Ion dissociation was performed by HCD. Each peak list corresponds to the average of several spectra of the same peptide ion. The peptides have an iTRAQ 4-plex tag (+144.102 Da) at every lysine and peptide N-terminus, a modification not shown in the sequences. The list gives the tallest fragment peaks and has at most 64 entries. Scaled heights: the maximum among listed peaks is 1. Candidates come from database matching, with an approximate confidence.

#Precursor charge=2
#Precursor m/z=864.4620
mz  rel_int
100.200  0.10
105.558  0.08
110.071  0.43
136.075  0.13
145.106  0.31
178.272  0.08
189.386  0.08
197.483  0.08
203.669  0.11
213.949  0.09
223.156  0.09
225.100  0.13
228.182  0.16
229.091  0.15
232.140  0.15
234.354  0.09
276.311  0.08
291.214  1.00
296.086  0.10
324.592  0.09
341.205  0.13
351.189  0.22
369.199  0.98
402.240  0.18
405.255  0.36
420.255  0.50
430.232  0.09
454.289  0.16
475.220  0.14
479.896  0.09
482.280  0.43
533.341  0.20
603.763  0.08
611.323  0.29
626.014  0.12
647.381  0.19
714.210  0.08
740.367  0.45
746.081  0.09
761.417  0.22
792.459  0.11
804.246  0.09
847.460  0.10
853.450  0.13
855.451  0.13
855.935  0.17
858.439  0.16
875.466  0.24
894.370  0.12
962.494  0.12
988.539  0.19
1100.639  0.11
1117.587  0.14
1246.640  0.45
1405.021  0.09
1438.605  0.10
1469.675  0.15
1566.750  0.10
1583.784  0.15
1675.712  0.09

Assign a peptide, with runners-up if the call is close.
SHIEELNNNIEK - firm

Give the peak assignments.
110.07 is H immonium, 145.11 is cleaved tag, 229.09 is NN internal, 232.14 is b1, 291.21 is y1, 341.21 is a2, 351.19 is b2-H2O, 369.20 is b2, 402.24 is y2-H2O, 420.26 is y2, 454.29 is a3, 482.28 is b3, 533.34 is y3, 611.32 is b4, 647.38 is y4, 740.37 is b5, 761.42 is y5, 853.45 is b6, 855.45 is precursor-H2O²⁺, 858.44 is y6-NH3, 875.47 is y6, 1117.59 is y8, 1246.64 is y9

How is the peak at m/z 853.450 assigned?
m/z 853.450 is labelled b6, which refers to the first 6 residues (SHIEEL), charge 1+.

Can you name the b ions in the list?
b1, b2, b3, b4, b5 and b6.

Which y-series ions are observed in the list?
y1, y2, y3, y4, y5, y6, y8 and y9.